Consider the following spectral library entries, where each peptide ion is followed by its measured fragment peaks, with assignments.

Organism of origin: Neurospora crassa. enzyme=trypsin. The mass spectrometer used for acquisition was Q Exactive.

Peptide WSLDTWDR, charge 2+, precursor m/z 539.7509
<pre>
110.072|11
120.081|54
129.102|18
130.065|47
132.081|27
136.076|8
147.113|8
156.081|13
157.134|28
158.093|8 (y1-NH3+)
159.092|100 (immonium W)
170.060|28
173.129|9 (int. SL-CO)
175.119|65 (y1+)
185.129|10
199.180|8
201.123|11 (int. SL)
219.149|15
228.113|7
229.098|9
233.128|15
239.081|7
256.109|6 (b2-H2O+)
257.092|15
261.124|7
274.119|6 (b2+)
290.146|9 (y2+)
342.180|8
476.226|11 (y3+)
513.351|22
572.374|9
577.273|51 (y4+)
604.370|12
652.894|19
692.300|30 (y5+)
735.438|7
792.431|8
805.384|22 (y6+)
892.417|37 (y7+)
893.409|8
</pre>
Estimated probability: 0.99

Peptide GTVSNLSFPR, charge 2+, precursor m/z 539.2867
<pre>
110.072|100
113.071|9
116.071|11
120.081|13 (immonium F)
129.103|72
131.082|12 (a2+)
136.076|37
141.066|13 (b2-H2O+)
147.113|8
158.093|12 (y1-NH3+)
159.077|16 (b2+)
175.119|44 (y1+)
183.150|11
202.083|10 (int. SN)
212.139|12
240.134|21 (b3-H2O+)
251.151|8
255.146|31 (y2-NH3+)
272.172|25 (y2+)
333.189|20
349.684|13
419.241|15 (y3+)
448.215|12
494.274|10
506.274|53 (y4+)
561.300|21
619.357|21 (y5+)
623.315|13
638.309|9
698.360|20
733.401|27 (y6+)
779.405|43
804.433|12
820.432|71 (y7+)
848.444|11
849.445|11
892.490|10
912.488|9
919.503|13 (y8+)
967.561|13
</pre>
Estimated probability: 0.99

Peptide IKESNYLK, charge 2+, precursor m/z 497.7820
<pre>
102.056|6 (immonium E)
110.072|12
120.081|13
129.103|100 (y1-H2O+)
130.087|16 (y1-NH3+)
136.076|14 (immonium Y)
141.102|3
143.118|5
147.113|15 (y1+)
158.093|3
169.098|3
175.119|13
185.165|8
186.124|4
197.128|5
202.082|4
215.139|5
240.136|4
242.187|3 (b2+)
260.197|8 (y2+)
285.134|6
288.204|3
313.114|7 (int. ESN-H2O)
331.124|6 (int. ESN)
365.144|4 (int. SNY)
385.220|4
423.260|4 (y3+)
432.726|5 (y7-NH3++)
441.241|5 (y7++)
448.181|3
466.193|5
476.178|3
494.189|5 (int. ESNY)
605.259|3
624.338|7 (y5+)
709.351|5
735.364|6 (b6+)
753.380|20 (y6+)
780.339|6
881.474|7 (y7+)
</pre>
Estimated probability: 0.99

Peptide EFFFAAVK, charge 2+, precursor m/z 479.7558
<pre>
102.056|7 (a1+)
104.053|7
110.072|19
120.081|100 (immonium F)
129.103|22 (y1-H2O+)
130.087|12 (y1-NH3+)
136.076|12
143.118|8 (int. AV-CO)
147.113|19 (y1+)
149.074|4
157.134|5
159.092|7
171.113|4 (int. AV)
175.119|12
183.150|4
184.074|9
185.129|4
187.087|6
195.089|6
197.129|5
199.180|4
201.124|5
219.113|6 (int. FA)
231.113|13
233.165|7
246.181|7 (y2+)
249.123|11 (a2+)
260.197|6
267.151|7 (int. FF-CO)
290.150|8 (int. FAA)
295.145|4 (int. FF)
317.219|6 (y3+)
343.234|4
366.180|7 (int. FFA)
388.256|10 (y4+)
435.188|4
486.295|5
535.326|8 (y5+)
540.295|4
682.399|4 (y6+)
</pre>
Estimated probability: 0.99

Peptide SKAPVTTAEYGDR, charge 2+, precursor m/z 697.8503
<pre>
105.066|8
110.072|8
129.103|95
130.086|10
133.043|18
141.102|9 (int. AP-CO)
147.113|9
155.118|15
169.098|15 (int. AP)
169.134|37 (int. PV-CO)
175.119|38 (y1+)
182.129|9
197.129|23 (int. PV)
198.124|11 (b2-H2O+)
199.108|12 (b2-NH3+)
204.080|8
210.088|13
216.135|52 (b2+)
228.098|6
228.135|31
246.182|8
252.135|13
269.161|31 (b3-H2O+)
287.171|41 (b3+)
298.177|4 (int. PVT)
299.135|7
301.097|17
510.230|21 (y4+)
639.272|10 (y5+)
710.310|15 (y6+)
774.400|6
811.358|28 (y7+)
912.406|71 (y8+)
1003.499|7
1004.500|7
1011.480|21 (y9+)
1090.504|7
1108.528|100 (y10+)
1110.523|8
1179.563|31 (y11+)
</pre>
Estimated probability: 0.99